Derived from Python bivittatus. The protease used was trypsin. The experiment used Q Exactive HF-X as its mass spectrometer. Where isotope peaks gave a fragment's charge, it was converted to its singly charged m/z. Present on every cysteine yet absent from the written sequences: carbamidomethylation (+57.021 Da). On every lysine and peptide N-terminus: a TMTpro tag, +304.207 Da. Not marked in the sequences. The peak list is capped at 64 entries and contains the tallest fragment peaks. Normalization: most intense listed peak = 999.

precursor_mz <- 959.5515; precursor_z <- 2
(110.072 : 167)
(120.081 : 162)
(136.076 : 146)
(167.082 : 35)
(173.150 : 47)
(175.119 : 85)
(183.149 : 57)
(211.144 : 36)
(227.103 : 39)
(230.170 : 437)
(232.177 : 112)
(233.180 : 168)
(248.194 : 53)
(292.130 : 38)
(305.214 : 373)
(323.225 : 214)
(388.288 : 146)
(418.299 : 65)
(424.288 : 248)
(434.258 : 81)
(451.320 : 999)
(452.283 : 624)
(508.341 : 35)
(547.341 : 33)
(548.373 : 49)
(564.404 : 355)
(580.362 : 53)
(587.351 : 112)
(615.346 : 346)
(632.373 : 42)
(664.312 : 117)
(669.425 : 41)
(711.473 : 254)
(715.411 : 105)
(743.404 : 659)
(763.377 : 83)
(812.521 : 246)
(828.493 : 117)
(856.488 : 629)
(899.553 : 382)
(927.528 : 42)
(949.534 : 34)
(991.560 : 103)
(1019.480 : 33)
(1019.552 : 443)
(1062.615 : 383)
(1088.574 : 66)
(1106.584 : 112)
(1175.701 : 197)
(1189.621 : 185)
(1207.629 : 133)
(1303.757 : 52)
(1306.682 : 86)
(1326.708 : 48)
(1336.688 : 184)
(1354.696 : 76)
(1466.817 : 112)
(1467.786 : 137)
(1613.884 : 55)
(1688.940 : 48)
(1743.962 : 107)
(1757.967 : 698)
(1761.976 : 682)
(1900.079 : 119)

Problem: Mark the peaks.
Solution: 120.081 Imm-F; 136.076 Imm-Y; 292.130 internal-YQ; 305.214 whole tag; 424.288 a1; 451.320 y1; 452.283 b1; 564.404 y2; 587.351 a2; 615.346 b2; 711.473 y3; 715.411 a3; 743.404 b3; 812.521 y4; 828.493 a4; 856.488 b4; 899.553 y5; 991.560 a5; 1019.552 b5; 1062.615 y6; 1088.574 b6-H2O; 1106.584 b6; 1175.701 y7; 1189.621 b7-H2O; 1207.629 b7; 1303.757 y8; 1326.708 a8; 1336.688 b8-H2O; 1354.696 b8; 1466.817 y9; 1467.786 b9

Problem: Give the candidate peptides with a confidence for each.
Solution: {"FYQLYSTFLK": "99%"}

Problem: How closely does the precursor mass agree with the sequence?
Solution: The m/z calculates to 959.5521, so the error is -0.7 ppm.

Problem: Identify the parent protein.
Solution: LETM1 domain-containing protein 1 isoform X1 (LETMD1, A0A9F2QTJ5), residues 95 to 104.

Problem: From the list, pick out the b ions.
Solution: b1, b2, b3, b4, b5, b6, b7, b8 and b9.